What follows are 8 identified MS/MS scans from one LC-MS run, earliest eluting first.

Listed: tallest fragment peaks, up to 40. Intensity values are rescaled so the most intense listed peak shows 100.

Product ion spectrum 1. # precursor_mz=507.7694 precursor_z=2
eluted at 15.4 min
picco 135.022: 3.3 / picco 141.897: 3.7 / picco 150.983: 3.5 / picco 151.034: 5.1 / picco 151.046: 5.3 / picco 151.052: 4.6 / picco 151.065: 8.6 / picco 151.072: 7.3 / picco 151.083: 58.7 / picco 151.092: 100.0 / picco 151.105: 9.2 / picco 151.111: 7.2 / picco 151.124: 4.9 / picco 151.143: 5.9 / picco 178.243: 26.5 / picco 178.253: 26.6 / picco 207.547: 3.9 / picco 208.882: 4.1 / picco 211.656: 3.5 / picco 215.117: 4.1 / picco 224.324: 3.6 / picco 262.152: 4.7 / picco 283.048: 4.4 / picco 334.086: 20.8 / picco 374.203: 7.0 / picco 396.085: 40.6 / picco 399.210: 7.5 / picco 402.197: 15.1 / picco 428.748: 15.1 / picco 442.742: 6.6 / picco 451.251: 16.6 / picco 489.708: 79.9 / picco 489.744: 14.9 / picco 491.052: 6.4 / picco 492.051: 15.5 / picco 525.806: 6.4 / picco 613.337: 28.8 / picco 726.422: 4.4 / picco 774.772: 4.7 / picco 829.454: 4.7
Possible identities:
1) SSNLITHSR (confidence 90%)
Explained intensity: 11%
Peak annotations:
262.152 y2+
374.203 a4+
399.210 y3+
402.197 b4+
613.337 y5+
726.422 y6+

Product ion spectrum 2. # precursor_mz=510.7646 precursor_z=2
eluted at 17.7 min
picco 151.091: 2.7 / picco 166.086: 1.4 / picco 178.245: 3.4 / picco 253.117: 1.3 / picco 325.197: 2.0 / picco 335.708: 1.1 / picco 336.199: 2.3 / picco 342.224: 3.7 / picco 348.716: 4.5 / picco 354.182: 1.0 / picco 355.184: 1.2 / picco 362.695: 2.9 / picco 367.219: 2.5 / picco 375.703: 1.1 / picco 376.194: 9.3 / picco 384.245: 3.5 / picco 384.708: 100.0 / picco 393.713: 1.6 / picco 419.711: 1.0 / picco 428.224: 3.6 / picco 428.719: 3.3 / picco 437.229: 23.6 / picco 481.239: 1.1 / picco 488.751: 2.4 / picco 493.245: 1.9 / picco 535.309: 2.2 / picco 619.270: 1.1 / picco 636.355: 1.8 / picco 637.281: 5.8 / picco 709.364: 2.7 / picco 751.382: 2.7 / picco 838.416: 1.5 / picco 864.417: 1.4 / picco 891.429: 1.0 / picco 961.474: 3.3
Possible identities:
1) RARPATDSF (confidence 99%)
Explained intensity: 69%
Organism: Homo sapiens
Peak annotations:
166.086 y1+
253.117 y2+
325.197 int. ARP
367.219 b3-NH3+
375.703 b7-H2O++
376.194 b7-NH3++
384.245 b3+
384.708 b7++
419.711 b8-NH3++
428.224 b8++
535.309 b5-NH3+
619.270 y6-H2O+
636.355 b6-NH3+
637.281 y6+
751.382 b7-NH3+
838.416 b8-NH3+
864.417 y8+

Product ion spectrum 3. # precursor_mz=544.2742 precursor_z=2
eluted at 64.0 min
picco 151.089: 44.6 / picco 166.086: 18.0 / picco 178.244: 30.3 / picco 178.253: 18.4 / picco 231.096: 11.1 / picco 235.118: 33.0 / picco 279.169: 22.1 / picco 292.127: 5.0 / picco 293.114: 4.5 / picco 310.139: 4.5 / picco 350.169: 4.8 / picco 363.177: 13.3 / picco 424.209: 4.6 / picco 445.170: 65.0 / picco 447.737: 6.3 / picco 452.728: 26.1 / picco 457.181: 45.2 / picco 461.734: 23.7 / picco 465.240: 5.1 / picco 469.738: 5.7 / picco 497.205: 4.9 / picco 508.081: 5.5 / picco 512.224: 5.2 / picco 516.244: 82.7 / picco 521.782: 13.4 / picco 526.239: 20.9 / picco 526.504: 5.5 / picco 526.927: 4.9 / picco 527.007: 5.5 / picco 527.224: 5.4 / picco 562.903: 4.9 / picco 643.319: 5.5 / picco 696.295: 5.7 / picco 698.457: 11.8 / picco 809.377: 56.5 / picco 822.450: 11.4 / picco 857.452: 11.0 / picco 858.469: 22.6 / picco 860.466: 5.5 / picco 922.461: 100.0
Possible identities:
1) TENDHVLLF (confidence 99%)
Explained intensity: 35%
Organism: Homo sapiens
Peak annotations:
166.086 y1+
231.096 b2+
279.169 y2+
452.728 b8-H2O++
461.734 b8++
696.295 b6+
809.377 b7+
857.452 y7+
922.461 b8+

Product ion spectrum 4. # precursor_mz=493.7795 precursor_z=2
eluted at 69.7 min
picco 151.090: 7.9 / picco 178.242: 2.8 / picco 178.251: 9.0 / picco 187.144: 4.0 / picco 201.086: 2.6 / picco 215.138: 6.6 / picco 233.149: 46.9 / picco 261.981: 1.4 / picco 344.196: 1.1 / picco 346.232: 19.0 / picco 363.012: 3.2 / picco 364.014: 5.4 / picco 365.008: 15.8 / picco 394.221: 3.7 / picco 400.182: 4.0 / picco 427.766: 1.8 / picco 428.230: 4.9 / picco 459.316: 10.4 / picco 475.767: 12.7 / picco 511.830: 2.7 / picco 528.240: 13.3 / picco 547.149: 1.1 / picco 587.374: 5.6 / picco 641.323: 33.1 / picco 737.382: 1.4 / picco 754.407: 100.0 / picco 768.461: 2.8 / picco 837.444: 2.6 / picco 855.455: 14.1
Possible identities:
1) AEAQQLITI (confidence 99%)
Explained intensity: 77%
Organism: Homo sapiens
Peak annotations:
201.086 b2+
215.138 y2-H2O+
233.149 y2+
346.232 y3+
400.182 b4+
459.316 y4+
528.240 b5+
587.374 y5+
641.323 b6+
737.382 b7-NH3+
754.407 b7+
768.461 y7-H2O+
837.444 b8-H2O+
855.455 b8+

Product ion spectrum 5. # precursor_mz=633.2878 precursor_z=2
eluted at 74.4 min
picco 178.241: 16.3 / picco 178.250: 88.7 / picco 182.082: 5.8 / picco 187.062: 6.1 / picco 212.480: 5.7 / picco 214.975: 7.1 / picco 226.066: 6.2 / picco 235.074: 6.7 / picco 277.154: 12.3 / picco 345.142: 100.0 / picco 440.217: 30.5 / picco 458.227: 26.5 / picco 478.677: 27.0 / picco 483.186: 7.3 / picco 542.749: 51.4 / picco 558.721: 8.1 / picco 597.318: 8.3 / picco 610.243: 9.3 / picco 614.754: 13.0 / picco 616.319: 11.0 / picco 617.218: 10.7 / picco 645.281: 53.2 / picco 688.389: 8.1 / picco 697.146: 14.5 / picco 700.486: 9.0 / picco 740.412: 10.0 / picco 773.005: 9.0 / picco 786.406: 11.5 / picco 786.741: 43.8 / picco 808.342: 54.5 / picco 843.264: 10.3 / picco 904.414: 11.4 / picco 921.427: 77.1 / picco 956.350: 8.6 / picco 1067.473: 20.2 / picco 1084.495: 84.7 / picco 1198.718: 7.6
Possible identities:
1) SENNSLYLYY (confidence 90%)
Explained intensity: 52%
Organism: Homo sapiens
Peak annotations:
182.082 y1+
277.154 int. LY
345.142 y2+
440.217 y3-H2O+
458.227 y3+
645.281 b6+
808.342 b7+
921.427 b8+
1067.473 b9-NH3+
1084.495 b9+

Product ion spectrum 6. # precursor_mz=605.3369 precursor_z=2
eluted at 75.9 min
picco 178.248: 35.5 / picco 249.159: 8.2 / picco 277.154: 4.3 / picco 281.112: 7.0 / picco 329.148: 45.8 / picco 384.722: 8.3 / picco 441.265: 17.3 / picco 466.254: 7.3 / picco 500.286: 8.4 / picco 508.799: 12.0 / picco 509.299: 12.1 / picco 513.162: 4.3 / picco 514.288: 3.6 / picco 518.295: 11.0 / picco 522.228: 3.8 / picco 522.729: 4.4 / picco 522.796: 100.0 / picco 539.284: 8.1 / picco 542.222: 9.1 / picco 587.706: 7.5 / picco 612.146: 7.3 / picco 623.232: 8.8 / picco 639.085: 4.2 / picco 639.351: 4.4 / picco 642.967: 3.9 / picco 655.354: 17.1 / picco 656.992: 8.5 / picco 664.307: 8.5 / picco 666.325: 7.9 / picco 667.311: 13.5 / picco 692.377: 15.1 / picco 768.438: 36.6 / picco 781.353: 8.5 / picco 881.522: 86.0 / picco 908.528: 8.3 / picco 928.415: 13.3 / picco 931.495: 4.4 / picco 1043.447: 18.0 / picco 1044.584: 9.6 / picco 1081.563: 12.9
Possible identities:
1) KEFIHILYF (confidence 99%)
Explained intensity: 62%
Organism: Homo sapiens
Peak annotations:
249.159 int. LY-CO
277.154 int. LY
329.148 y2+
384.722 b6++
441.265 b7++
500.286 b4-H2O+
514.288 b8-NH3++
518.295 b4+
522.796 b8++
655.354 b5+
692.377 y5+
768.438 b6+
881.522 b7+
1044.584 b8+
1081.563 y8+
Likely also present: KYM(+15.99)DINFDF/2 at m/z 604.77, with y2+ 281.112, y4+ 542.222, b5+ 667.311, b6+ 781.353, b7+ 928.415, b8+ 1043.447

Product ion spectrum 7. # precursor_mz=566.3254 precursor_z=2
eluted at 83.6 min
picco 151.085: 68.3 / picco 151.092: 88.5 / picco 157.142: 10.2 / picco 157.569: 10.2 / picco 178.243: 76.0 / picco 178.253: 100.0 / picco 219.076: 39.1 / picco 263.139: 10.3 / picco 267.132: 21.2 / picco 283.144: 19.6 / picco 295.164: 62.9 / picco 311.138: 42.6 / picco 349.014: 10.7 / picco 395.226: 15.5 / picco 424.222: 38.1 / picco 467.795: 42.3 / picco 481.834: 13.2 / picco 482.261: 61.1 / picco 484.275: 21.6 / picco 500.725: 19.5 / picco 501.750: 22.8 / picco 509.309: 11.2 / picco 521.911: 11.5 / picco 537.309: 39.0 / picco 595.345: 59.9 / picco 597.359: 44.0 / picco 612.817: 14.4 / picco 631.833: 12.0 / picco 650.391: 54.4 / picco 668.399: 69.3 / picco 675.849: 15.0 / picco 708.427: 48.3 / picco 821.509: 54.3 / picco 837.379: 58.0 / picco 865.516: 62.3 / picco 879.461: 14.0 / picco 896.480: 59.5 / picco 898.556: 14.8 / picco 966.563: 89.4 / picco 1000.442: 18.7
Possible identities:
1) FYLLISKTF (confidence 99%)
Explained intensity: 41%
Organism: Homo sapiens
Peak annotations:
267.132 y2+
283.144 a2+
311.138 b2+
395.226 y3+
424.222 b3+
482.261 y4+
484.275 y8-NH3++
509.309 a4+
537.309 b4+
595.345 y5+
650.391 b5+
708.427 y6+
821.509 y7+
865.516 b7+
966.563 b8+

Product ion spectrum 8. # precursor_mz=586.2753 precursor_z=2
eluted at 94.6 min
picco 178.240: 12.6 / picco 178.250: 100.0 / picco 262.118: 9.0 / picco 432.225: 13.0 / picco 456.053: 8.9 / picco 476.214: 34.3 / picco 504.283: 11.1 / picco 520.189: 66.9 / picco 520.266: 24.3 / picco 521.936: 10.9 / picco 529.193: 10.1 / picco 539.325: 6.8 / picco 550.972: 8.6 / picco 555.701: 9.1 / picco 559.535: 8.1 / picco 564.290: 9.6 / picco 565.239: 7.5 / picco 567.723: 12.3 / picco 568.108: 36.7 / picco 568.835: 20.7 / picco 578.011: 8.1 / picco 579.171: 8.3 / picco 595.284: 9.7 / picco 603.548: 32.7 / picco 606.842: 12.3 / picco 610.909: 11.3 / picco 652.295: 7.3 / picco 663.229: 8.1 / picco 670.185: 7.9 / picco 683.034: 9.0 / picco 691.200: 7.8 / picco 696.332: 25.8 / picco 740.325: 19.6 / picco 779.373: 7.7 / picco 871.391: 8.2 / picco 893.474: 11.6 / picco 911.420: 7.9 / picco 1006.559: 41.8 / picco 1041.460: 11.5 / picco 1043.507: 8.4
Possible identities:
1) NFDVTYNWI (confidence 98%)
Explained intensity: 16%
Organism: Homo sapiens
Peak annotations:
262.118 b2+
432.225 y3+
476.214 b4+
595.284 y4+
696.332 y5+
740.325 b6+

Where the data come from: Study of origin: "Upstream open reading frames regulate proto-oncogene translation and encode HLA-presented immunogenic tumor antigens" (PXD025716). The sample under study is from Homo sapiens. Sample preparation did not include digestion with a protease. Ion dissociation was performed by CID.